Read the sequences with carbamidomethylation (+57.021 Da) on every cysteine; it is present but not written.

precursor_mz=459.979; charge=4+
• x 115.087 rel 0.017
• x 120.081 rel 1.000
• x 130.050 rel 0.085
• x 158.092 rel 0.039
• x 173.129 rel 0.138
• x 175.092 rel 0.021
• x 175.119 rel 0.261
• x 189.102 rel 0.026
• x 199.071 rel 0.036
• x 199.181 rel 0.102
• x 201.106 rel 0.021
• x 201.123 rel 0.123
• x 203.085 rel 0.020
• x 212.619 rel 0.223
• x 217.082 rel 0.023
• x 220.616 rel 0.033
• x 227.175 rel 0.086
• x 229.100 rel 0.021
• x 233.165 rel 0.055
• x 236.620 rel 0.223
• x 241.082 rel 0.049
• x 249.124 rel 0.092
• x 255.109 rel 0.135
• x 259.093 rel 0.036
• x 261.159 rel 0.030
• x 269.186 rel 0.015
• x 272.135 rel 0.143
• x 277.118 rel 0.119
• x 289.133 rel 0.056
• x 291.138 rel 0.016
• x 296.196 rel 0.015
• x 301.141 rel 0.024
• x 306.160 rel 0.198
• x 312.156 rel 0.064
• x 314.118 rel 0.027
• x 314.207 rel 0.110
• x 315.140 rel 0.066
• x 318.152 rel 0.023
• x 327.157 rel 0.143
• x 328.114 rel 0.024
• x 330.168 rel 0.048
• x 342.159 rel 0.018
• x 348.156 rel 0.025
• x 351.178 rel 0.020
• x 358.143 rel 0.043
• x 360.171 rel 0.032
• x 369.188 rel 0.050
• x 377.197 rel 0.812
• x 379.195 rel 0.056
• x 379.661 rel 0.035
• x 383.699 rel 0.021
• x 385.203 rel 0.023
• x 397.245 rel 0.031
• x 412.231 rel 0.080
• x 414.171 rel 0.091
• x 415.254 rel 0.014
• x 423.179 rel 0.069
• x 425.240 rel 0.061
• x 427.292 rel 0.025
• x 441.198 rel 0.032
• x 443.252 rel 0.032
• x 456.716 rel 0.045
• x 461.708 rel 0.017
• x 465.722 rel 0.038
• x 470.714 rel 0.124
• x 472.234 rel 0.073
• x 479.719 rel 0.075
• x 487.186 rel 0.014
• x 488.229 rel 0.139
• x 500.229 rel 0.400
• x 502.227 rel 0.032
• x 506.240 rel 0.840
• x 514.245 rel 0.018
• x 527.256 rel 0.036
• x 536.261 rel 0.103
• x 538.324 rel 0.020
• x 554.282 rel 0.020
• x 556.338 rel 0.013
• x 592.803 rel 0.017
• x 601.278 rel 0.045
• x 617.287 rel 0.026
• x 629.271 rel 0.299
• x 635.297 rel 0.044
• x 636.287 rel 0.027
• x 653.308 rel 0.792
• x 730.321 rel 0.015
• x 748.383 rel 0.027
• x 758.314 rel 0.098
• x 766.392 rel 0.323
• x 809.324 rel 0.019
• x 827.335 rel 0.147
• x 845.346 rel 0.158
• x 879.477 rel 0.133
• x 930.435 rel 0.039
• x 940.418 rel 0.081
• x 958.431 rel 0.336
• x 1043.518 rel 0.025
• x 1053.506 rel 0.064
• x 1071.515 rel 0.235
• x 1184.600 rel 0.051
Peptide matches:
1. DRPMEESLLLFEAMR - very strong, 99%
Modifications: none; Molecular formula: C79H129N21O25S2; Calculated monoisotopic mass: 1835.8910 Da; Intensity explained: 89%; Precursor neutral mass: 1835.887 Da
Explained peaks: y1 at 175.119; y2 at 306.160; y3 at 377.197; y3(2+) at 189.102; y4 at 506.240; y5 at 653.308; y5(2+) at 327.157; y6 at 766.392; y6(2+) at 383.699; y7 at 879.477; b2 at 272.135; b3 at 369.188; b4 at 500.229; b5 at 629.271; b5(2+) at 315.140; b6 at 758.314; b6(2+) at 379.661; b7 at 845.346; b7(2+) at 423.179; b8 at 958.431; b8(2+) at 479.719; b9 at 1071.515; b9(2+) at 536.261; b10 at 1184.600; b10(2+) at 592.803; y1-NH3 at 158.092; y2-NH3 at 289.133; y3-NH3 at 360.171; y4-H2O at 488.229; y5-H2O at 635.297; y5-NH3 at 636.287; y5-H2O(2+) at 318.152; y6-H2O at 748.383; b2-NH3 at 255.109; b3-H2O at 351.178; b7-H2O at 827.335; b7-H2O(2+) at 414.171; b8-H2O at 940.418; b8-H2O(2+) at 470.714; b9-H2O at 1053.506; b9-H2O(2+) at 527.256; a4 at 472.234; a5 at 601.278; a6 at 730.321; a8 at 930.435; a9 at 1043.518; internal SL-CO at 173.129; internal AM-CO at 175.092; internal ES-H2O at 199.071; internal LL-CO at 199.181; internal PM-CO at 201.106; internal SL at 201.123; internal AM at 203.085; internal ES at 217.082; internal LL at 227.175; internal PM at 229.100; internal LF-CO at 233.165; internal EE-H2O at 241.082; internal FE-CO at 249.124; internal EE at 259.093; internal LF at 261.159; internal FE at 277.118; internal SLL-H2O at 296.196; internal ESL-H2O at 312.156; internal SLL at 314.207; internal ESL at 330.168; internal FEA at 348.156; internal PME at 358.143; internal RPM at 385.203; internal SLLL at 427.292; internal ESLL at 443.252; internal PMEE at 487.186; internal RPME at 514.245; imm(F) at 120.081

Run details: Sample origin: Homo sapiens. The proteins had been digested by trypsin. Fragmented by HCD.